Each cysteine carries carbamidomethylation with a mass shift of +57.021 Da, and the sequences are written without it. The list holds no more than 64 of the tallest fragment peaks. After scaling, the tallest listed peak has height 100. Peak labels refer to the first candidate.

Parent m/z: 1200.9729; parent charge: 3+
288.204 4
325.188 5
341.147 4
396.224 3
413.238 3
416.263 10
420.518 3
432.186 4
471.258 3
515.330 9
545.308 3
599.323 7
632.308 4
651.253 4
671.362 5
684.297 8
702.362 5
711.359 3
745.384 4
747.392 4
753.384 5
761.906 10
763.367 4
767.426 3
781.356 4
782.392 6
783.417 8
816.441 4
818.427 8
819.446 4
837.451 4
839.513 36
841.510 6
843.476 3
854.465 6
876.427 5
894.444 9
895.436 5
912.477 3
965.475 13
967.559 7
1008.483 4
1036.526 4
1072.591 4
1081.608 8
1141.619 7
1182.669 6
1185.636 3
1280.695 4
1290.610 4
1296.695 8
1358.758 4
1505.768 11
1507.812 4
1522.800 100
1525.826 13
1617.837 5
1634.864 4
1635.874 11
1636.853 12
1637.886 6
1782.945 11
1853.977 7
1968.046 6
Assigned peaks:
* 288.204 = y2
* 416.263 = y3
* 515.330 = y4
* 839.513 = y7
* 967.559 = y8
* 1081.608 = y9
* 1182.669 = y10
* 1296.695 = y11
* 1522.800 = y13
* 761.906 = y13^2
* 1635.874 = y14
* 1782.945 = y15
* 1853.977 = y16
* 781.356 = b7
* 894.444 = b8
* 965.475 = b9
* 1036.526 = b10
* 1505.768 = y13-NH3
* 753.384 = y13-NH3^2
* 651.253 = b6-NH3
* 876.427 = b8-H2O
* 1290.610 = b13-H2O
* 325.188 = PNI internal
* 341.147 = PEN internal
* 684.297 = PENTNQ internal
Top hit: MSQYASLLAAQGSIAAALAFLPENTNQPNIVQLR
Reliability: 90%
Mods: none
Molecular formula: C159H258N44O49S
Calculated monoisotopic mass: 3599.8770 Da
Precursor mass error: +5.5 ppm
Share of listed intensity explained: 62%
Cleavages seen: 16 of 33
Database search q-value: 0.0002
Measured neutral mass: 3599.897 Da
Order not shown by the fragments: M1-L7, Q11-L18, P22-E23, P28-I30, L33-R34

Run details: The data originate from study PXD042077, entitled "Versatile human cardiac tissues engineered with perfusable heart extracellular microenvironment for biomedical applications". The sample under study is from Sus scrofa domesticus. Enzyme used for proteolysis: trypsin. MS2 spectra: HCD, acquired on Q Exactive HF.